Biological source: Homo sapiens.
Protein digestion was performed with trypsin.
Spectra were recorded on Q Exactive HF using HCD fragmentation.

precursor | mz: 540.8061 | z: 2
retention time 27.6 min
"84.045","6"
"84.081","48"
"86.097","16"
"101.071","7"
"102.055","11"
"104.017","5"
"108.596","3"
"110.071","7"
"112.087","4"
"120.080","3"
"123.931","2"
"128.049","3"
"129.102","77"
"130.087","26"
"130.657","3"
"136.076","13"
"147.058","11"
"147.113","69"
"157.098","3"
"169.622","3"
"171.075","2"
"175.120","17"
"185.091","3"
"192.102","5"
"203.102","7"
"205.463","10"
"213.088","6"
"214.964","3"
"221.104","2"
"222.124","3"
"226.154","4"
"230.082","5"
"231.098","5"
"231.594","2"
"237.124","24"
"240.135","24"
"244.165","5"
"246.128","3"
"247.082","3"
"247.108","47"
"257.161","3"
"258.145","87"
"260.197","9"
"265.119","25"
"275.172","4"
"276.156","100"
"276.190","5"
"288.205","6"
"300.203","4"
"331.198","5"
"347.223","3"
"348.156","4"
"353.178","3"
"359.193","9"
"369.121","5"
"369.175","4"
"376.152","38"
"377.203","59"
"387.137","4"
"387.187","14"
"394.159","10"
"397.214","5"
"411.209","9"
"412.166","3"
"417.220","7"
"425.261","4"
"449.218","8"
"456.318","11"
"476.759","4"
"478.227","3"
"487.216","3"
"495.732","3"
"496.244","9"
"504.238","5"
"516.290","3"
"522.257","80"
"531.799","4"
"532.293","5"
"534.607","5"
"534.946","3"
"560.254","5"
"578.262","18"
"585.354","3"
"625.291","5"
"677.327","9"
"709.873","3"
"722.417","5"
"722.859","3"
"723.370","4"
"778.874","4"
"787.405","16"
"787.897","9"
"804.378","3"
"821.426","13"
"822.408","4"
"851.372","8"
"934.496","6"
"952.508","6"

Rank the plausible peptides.
KTEHEPVIK - very high

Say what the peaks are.
147.11 y1, 260.20 y2, 456.32 y4, 585.35 y5, 722.42 y6, 952.51 y8, 476.76 y8++, 359.19 b3, 496.24 b4, 625.29 b5, 821.43 b7, 411.21 b7++, 934.50 b8, 129.10 y1-H2O, 130.09 y1-NH3, 804.38 b7-NH3, 331.20 a3, 531.80 precursor-H2O++, 532.29 precursor-NH3++, 84.05 imm. E-H2O, 84.08 imm. K-NH3, 86.10 imm. L/I, 102.06 imm. E, 110.07 imm. H

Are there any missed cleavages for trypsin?
1; cleavage was missed after K1.

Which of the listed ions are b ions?
b3, b4, b5, b7 and b8.

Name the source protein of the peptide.
Transcription initiation factor TFIID subunit 1 (TAF1, P21675), residues 391 to 399.